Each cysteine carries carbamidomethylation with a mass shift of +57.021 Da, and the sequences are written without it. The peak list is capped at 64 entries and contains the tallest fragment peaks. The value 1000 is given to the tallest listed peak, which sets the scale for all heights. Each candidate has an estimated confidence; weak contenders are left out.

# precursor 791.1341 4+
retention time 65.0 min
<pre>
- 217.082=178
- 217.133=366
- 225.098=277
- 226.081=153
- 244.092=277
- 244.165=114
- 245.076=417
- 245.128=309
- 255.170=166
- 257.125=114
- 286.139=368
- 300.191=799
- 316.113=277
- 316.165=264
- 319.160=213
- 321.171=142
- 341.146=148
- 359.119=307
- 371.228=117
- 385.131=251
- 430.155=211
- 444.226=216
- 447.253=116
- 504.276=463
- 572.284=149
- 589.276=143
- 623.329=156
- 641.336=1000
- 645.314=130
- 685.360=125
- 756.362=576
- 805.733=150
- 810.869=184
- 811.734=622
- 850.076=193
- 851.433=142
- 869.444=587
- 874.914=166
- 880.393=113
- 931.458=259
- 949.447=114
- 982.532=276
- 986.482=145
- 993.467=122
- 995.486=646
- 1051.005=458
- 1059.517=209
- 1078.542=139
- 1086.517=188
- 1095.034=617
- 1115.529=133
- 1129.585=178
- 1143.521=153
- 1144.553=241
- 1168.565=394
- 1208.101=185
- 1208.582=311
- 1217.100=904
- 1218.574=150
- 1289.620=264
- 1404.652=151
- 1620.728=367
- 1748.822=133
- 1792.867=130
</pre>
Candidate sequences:
- SLVADENPFAQGALKSEDCFILDHGKDGK, confident
Mods: only the fixed ones
Elemental formula: C137H213N37O47S
Error: -2.0 ppm
Explained intensity: 82%
Protein: Gelsolin (GSN, P06396)
Residues: 313-341
Taxon: Homo sapiens
Fragment annotation: y6 (641.336), y22++ (1217.100), b3 (300.191), y18++ (995.486), y22+++ (811.734), y20++ (1095.034), y8 (869.444), y7 (756.362), y5 (504.276), y19-NH3++ (1051.005), int(DE) (245.076), y21++ (1168.565), int(VAD) (286.139), y14 (1620.728), int(PF-CO) (217.133), y22-NH3++ (1208.582), int(PF) (245.128), int(DEN) (359.119), int(EN) (244.092), int(ADE) (316.113), y9 (982.532), y11 (1289.620), int(PFA) (316.165), y16++ (931.458), int(PFAQ) (444.226), y3 (319.160), int(ADEN) (430.155), y19++ (1059.517), y20-NH3++ (1086.517), y14++ (810.869), int(SE) (217.082), y15++ (874.914), y6-H2O (623.329), int(EN-H2O) (226.081), y12 (1404.652), int(PFAQGA) (572.284), int(ENP) (341.146), y18-H2O++ (986.482), y8-H2O (851.433), y6++ (321.171), y15 (1748.822), y11++ (645.314), b4 (371.228), y4 (447.253), int(AQG) (257.125)

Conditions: The origin of the sample is Homo sapiens. Leukocyte subsets isolated from blood by positive magnetic enrichment of CD14, CD4, CD8, CD19 and CD56; quantitative proteome analysis by LC-MS/MS on a Q Exactive. The sample: clinical group: rheumatoid arthritis; material: CD8+ T cells; method: LC-MS/MS Q Exactive. Fragmented by HCD.